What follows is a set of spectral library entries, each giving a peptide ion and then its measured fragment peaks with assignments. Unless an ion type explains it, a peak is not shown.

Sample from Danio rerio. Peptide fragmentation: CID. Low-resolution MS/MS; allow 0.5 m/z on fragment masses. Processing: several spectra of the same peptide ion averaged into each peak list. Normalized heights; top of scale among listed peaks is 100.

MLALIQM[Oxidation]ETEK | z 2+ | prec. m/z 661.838
245.00 13 b2
316.20 47 b3
377.20 25 y3
401.20 19 a4
429.20 53 b4
430.20 15 b4+i
488.20 14 y4-18
506.40 20 y4
539.80 43 y9(2+)
542.20 38 b5
763.40 22 y6-18
781.40 84 y6
782.40 50 y6+i
894.40 100 y7
895.40 32 y7+i
946.60 13 b8
1007.60 51 y8
1008.40 19 y8+i
1029.60 16 b9-18
1047.60 14 b9
1048.40 11 b9+i
1078.60 32 y9
1079.60 22 y9+i
1176.60 14 b10
Confidence: almost certain

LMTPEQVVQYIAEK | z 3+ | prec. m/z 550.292
346.20 15 b3
347.20 15 y3
400.20 21 b7(2+)
425.80 26 y7(2+)
440.80 40 b8-18(2+)
450.20 36 b8(2+)
460.40 18 y4
623.40 36 y5
624.40 10 y5+i
652.00 28 b11(2+)
687.40 14 b12(2+)
700.40 28 b6
702.80 67 y12(2+)
751.40 100 y6
752.40 48 y6+i
799.40 35 b7
800.40 22 b7+i
850.60 13 y7
898.40 10 b8
Confidence: almost certain

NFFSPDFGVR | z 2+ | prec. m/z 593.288
233.80 22 a2
261.80 27 b2
331.00 3 y3
391.00 3 b3-18
409.00 44 b3
410.00 13 b3+i
462.60 2 y8(2+)
468.00 2 a4
478.00 10 b4-18 or y4
496.00 26 b4
497.00 8 b4+i
584.00 38 prec-18(2+)
690.20 49 y6
691.20 20 y6+i
708.00 3 b6
777.20 75 y7
778.20 31 y7+i
838.20 2 b7-17
855.20 2 b7
906.20 3 y8-18
924.20 100 y8
925.20 54 y8+i
994.20 3 b9-17
995.20 2 b9-17+i
1011.20 5 b9
1012.20 2 b9+i
Confidence: almost certain

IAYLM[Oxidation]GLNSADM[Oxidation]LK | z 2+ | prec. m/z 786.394
407.40 40 y3
522.20 59 y4
608.40 38 b5
612.80 50 y11(2+)
680.40 80 y6
681.40 29 y6+i
760.40 25 b7-18
777.80 72 prec-18(2+)
794.40 38 y7
892.60 30 b8
947.60 27 y9-17
964.60 100 y9
965.40 57 y9+i
979.60 34 b9
1050.60 41 b10
1111.60 52 y10
1112.40 39 y10+i
1224.60 30 y11
1312.60 33 b12
1425.60 28 b13
1426.60 30 b13+i
Confidence: almost certain

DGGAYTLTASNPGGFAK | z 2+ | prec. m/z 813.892
576.40 100 y6
577.40 30 y6+i
660.40 27 b7-18
690.40 70 y7
691.40 23 y7+i
777.40 79 y8
778.40 38 y8+i
779.40 41 b8
780.40 19 b8+i
805.00 57 prec-18(2+)
832.40 35 b9-18
833.40 19 b9-18+i
848.60 34 y9
849.60 18 y9+i
850.60 28 b9
851.40 16 b9+i
919.40 27 b10-18
920.40 17 b10-18+i
937.40 18 b10
949.60 79 y10
950.40 22 y10+i
1051.60 25 b11
1062.60 27 y11
1163.60 24 y12
1409.60 18 b15
Confidence: almost certain

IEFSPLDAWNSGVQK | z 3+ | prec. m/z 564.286
409.80 22 y7(2+)
431.20 22 y4
437.20 30 b8(2+)
445.20 24 y8(2+)
477.20 18 b4
503.20 13 y9(2+)
518.40 39 y5
530.40 23 b9(2+)
558.40 100 prec-18(3+)
574.20 12 b5
587.20 18 b10(2+)
630.80 43 b11(2+)
632.40 74 y6
633.40 39 y6+i
650.40 11 b12-18(2+)
687.40 15 b6
708.80 24 b13(2+)
725.00 22 y13(2+)
764.00 12 b14-18(2+)
772.80 11 b14(2+)
802.40 43 b7
803.40 15 b7+i
818.40 24 y7
819.40 16 y7+i
855.40 10 b8-18
873.40 49 b8
874.40 16 b8+i
Confidence: almost certain